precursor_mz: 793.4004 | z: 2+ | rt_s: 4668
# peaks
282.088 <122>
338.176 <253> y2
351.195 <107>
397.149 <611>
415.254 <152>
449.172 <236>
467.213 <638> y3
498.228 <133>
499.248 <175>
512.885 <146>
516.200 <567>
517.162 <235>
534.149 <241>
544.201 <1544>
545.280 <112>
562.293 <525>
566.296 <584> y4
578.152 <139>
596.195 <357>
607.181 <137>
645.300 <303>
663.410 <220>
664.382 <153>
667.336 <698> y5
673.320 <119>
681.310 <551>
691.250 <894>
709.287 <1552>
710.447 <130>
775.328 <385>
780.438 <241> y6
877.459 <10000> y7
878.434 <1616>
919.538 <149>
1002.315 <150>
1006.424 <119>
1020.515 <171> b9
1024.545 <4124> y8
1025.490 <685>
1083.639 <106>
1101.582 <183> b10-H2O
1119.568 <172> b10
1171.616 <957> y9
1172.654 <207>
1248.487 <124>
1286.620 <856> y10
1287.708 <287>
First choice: EGIDFFPLTVEYR
Estimated probability: 0.99
Other contenders: -
Modifications: none | Formula: C75H108N16O22 | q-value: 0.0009 | Observed mass: 1584.786 Da | Order taken from the database: E1-I3, Y12-R13

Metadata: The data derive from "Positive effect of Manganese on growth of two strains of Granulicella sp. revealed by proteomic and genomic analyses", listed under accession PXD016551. Sample source (organism): Granulicella sp. The study tests how manganese, the trace element that best enhanced growth, changes the cytosolic proteome of two Acidobacteria strains (Granulicella sp. 5B5 and WH15) isolated from decaying wood. Cultures grown in PSYL5 medium with MnCl2 or without trace elements were harvested at day 4 in triplicate, and protein lanes were cut into gel slices for LC-MS/MS. The protein sample was treated with trypsin for digestion. The measurements used LTQ Orbitrap Velos as the mass spectrometer and CID for fragmentation.